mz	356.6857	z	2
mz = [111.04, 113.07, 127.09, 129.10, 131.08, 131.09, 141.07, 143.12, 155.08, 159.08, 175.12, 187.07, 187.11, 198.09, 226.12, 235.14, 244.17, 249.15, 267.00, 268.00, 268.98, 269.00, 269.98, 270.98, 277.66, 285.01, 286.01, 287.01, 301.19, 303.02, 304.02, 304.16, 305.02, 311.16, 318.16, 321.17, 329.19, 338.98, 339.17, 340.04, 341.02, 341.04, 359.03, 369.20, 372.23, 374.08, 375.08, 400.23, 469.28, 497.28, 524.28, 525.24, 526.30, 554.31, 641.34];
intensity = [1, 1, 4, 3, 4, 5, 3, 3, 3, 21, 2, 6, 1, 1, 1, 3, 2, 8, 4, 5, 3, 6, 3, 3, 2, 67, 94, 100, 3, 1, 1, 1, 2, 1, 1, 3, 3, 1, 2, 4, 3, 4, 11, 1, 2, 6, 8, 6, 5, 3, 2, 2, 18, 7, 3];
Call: DAGPAGPK
Confidence in the match: very likely
Modifications: none
Elemental formula: C30H49N9O11
Share of listed intensity explained: 13%
Measured neutral mass: 711.357 Da
Specificity: one end was not made by the enzyme
Marked peaks:
y1-H2O: 129.10
a2: 159.08
b2: 187.07
y5++: 235.14
y2: 244.17
y3: 301.19
y4: 372.23
y5: 469.28
y6: 526.30

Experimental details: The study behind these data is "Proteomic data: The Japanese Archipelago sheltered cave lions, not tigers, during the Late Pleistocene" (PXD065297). Large felid subfossils from the Japanese Archipelago, long assumed to be tigers, were examined by ancient DNA, palaeoproteomics and radiocarbon dating to resolve their identity. Palaeoproteomics checked ancient bone peptides for lion- or tiger-diagnostic variants, using reference proteomes generated from bones of a modern museum lion and tiger; these runs are the modern reference specimens. Experimental condition: organism: Panthera tigris; material: bone; setting: modern museum specimen; extract: ammonium bicarbonate extraction, trypsin digestion. Digestion protease: trypsin. Instrument and fragmentation method: Orbitrap Exploris 480, HCD.